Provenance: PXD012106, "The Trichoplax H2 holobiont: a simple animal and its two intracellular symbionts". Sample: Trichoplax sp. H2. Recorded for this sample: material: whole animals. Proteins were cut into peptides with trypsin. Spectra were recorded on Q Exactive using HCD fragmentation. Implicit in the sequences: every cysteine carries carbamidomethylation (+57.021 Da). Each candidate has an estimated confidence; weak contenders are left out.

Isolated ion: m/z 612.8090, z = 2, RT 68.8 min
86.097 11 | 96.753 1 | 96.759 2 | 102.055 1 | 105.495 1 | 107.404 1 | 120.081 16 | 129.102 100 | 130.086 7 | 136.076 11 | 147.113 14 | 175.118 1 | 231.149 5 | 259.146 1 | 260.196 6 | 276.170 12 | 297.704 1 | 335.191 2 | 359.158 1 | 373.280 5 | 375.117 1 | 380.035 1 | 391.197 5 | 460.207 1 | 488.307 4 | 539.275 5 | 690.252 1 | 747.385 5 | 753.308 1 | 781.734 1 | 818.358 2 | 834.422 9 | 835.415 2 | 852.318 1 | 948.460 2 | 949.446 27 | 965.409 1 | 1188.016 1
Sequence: FKDSSGDDIIK (99%)
PTMs: none; Calculated monoisotopic mass: 1223.6034 Da; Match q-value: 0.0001; Protein: Retinol dehydrogenase 8 (TRIADDRAFT_63470, B3RJC7); Location: 268-278; Neutral mass: 1223.603 Da; Order not shown by the fragments: S5-D7
What each peak is: 86.10 [immonium L/I] | 120.08 [immonium F] | 129.10 [y1-H2O] | 130.09 [y1-NH3] | 147.11 [y1] | 259.15 [b2-NH3] | 260.20 [y2] | 276.17 [b2] | 373.28 [y3] | 391.20 [b3] | 488.31 [y4] | 539.28 [y10²⁺] | 747.39 [y7] | 834.42 [y8] | 949.45 [y9]